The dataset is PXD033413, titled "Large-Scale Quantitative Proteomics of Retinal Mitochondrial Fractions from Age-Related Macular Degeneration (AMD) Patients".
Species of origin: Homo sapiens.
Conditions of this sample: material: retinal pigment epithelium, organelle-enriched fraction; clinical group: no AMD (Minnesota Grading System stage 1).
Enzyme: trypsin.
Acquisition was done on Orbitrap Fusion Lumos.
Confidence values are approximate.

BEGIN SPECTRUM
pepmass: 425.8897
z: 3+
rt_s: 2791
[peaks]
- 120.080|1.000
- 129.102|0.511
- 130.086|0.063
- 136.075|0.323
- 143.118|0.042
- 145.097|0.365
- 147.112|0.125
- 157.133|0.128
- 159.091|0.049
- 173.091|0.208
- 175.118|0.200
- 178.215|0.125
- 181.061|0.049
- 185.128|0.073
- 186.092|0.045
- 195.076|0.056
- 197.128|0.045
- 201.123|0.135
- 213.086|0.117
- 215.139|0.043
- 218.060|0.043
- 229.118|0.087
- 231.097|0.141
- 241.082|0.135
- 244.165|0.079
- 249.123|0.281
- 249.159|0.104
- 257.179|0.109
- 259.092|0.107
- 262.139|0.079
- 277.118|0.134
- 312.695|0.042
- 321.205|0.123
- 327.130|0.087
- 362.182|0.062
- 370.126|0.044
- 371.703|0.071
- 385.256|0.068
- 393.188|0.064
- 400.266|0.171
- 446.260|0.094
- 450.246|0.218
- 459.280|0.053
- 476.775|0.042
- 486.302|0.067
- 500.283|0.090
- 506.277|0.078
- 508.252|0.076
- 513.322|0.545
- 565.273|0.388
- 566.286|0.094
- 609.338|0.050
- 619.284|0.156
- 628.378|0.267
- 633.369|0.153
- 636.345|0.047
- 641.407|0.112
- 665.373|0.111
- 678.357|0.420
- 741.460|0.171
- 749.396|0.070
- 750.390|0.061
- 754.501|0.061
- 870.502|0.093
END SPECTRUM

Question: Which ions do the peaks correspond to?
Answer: 120.080 -> immonium F; 129.102 -> y1-H2O+; 130.086 -> y1-NH3+; 147.112 -> y1+; 244.165 -> y2+; 249.123 -> a2+; 257.179 -> y4++; 277.118 -> b2+; 400.266 -> y3+; 565.273 -> b9++; 628.378 -> y5+; 741.460 -> y6+; 870.502 -> y7+

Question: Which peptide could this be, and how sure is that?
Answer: FEEELDIRPK (0.99)